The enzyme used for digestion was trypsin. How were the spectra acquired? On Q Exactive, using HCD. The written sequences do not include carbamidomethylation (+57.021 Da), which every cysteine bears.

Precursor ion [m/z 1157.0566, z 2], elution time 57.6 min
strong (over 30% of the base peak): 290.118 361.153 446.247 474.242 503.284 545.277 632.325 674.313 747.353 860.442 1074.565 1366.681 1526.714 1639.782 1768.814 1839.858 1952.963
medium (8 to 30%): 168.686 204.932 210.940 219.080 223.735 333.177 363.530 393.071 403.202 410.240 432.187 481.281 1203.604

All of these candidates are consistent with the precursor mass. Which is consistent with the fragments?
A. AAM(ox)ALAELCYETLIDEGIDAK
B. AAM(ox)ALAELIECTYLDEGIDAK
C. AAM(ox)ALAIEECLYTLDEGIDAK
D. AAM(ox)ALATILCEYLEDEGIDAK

A = AAM(ox)ALAELCYETLIDEGIDAK. Ion types: b and y; matched: 18 for A, 15 for B, 13 for C and 11 for D.

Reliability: secure, 99%
Fragment matches: [(219.08, "internal AM(ox)"), (290.12, "b3"), (333.18, "y3"), (361.15, "b4"), (403.20, "internal AM(ox)AL"), (410.24, "b5-CH4SO"), (446.25, "a5"), (474.24, "b5"), (481.28, "b6-CH4SO"), (503.28, "y5"), (545.28, "b6"), (632.33, "y6"), (674.31, "b7"), (747.35, "y7"), (860.44, "y8"), (1074.57, "y10"), (1203.60, "y11"), (1366.68, "y12"), (1526.71, "y13"), (1639.78, "y14"), (1768.81, "y15"), (1839.86, "y16"), (1952.96, "y17")]